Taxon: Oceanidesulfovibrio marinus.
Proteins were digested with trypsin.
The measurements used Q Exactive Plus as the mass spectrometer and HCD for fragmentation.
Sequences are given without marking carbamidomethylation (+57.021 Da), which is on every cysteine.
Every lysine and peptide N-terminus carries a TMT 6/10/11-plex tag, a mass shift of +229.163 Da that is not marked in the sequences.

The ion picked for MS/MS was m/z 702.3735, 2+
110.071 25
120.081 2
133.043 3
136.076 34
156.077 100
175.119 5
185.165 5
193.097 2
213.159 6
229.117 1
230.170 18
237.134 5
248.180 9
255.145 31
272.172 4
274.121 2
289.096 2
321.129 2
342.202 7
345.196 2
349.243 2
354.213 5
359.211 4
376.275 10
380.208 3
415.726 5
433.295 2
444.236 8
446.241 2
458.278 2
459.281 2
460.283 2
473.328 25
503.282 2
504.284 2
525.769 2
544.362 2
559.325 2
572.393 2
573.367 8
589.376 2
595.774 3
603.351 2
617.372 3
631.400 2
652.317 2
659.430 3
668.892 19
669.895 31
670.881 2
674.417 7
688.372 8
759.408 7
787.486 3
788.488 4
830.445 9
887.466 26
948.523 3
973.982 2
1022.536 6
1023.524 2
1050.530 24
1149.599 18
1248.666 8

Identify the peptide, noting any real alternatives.
ESLEAAGYVVH
Certainty: secure

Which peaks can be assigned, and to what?
156.08 → y1
255.15 → y2
354.21 → y3
359.21 → b1
446.24 → b2
559.33 → b3
688.37 → b4
759.41 → b5
830.45 → b6
887.47 → b7
1050.53 → b8
1149.60 → b9
1248.67 → b10
237.13 → y2-H2O
1022.54 → a8
110.07 → imm H
136.08 → imm Y
230.17 → tag ion

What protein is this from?
histidine kinase (E8L03_20640, A0ABX6NNA0), residues 791 to 801 (not unique: other genes encoding it, 1).

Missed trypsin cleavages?
Zero missed sites.

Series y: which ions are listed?
y1, y2 and y3.